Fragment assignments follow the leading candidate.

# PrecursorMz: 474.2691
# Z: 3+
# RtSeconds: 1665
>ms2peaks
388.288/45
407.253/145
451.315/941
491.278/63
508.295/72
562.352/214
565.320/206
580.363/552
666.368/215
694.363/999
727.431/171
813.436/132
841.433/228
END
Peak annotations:
y1: 451.32
y2: 580.36
y3: 727.43
b3: 407.25
b4: 508.30
b5: 565.32
b6: 694.36
b7: 841.43
y2-H2O: 562.35
b4-NH3: 491.28
a6: 666.37
a7: 813.44
Candidates, best first:
- RHLTGEFEK[TMTpro] (confidence 99%)
Mods: a TMTpro tag on K9 | Formula: C57[13C]7H102N16[15N]2O18 | Monoisotopic mass: 1419.7795 Da | Error: +4.2 ppm | Share of listed intensity explained: 99% | Protein: GTP-binding nuclear protein Ran (RAN, P62826) | Protein positions: 29-37 | Protein's organism: Homo sapiens | Residues whose order the peaks leave open: R1-L3

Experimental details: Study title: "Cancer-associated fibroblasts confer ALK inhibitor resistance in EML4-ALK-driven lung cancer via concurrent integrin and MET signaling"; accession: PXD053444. The sample was obtained from Homo sapiens. Experimental condition: run type: fraction series; extract: whole proteome (no phospho-enrichment); tmt channels: vehicle (DMSO) or ALK inhibitor (AL1), monoculture or coculture with fibroblasts, 4 replicates each; fraction: 07. Proteolytic enzyme: trypsin. The mass spectrometer was Q Exactive.